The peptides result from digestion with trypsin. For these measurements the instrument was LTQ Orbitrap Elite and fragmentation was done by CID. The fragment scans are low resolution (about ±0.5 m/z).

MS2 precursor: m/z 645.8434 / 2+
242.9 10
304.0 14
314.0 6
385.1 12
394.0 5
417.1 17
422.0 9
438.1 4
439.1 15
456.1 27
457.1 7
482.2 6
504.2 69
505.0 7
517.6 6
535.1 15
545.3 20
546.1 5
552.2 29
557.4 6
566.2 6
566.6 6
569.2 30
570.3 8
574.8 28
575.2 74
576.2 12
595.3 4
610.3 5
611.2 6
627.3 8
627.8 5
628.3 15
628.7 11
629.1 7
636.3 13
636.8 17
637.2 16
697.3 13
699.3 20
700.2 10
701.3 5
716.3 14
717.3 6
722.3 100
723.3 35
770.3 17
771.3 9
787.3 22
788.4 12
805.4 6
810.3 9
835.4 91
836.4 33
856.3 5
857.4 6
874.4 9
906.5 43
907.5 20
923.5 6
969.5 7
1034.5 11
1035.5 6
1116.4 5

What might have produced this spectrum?
AANQALFASIER, 99%

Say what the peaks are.
722.3 is y6; 835.4 is y7; 575.2 is y5; 504.2 is y4; 906.5 is y8; 723.3 is y6 isotope; 836.4 is y7 isotope; 569.2 is b6; 552.2 is b6-NH3; 574.8 is y10 2+; 456.1 is b5; 787.3 is b8; 699.3 is b7-NH3; 907.5 is y8 isotope; 417.1 is y3; 636.8 is prec-H2O 2+; 770.3 is b8-NH3; 439.1 is b5-NH3; 716.3 is b7; 304.0 is y2; 788.4 is b8 isotope; 576.2 is y5 isotope; 385.1 is b4; 1034.5 is y9; 700.2 is b7-NH3 isotope; 771.3 is b8-NH3 isotope; 874.4 is b9; 570.3 is b6 isotope; 505.0 is y4 isotope; 969.5 is b10-H2O; 457.1 is b5 isotope; 857.4 is b9-NH3; 557.4 is y5-H2O; 1035.5 is y9 isotope; 517.6 is y9 2+; 717.3 is b7 isotope; 856.3 is b9-H2O; 610.3 is y11 2+; 1116.4 is b11; 438.1 is b5-H2O

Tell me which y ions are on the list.
y2, y3, y4, y5, y6, y7, y8, y9, y10 and y11.

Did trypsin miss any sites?
None present.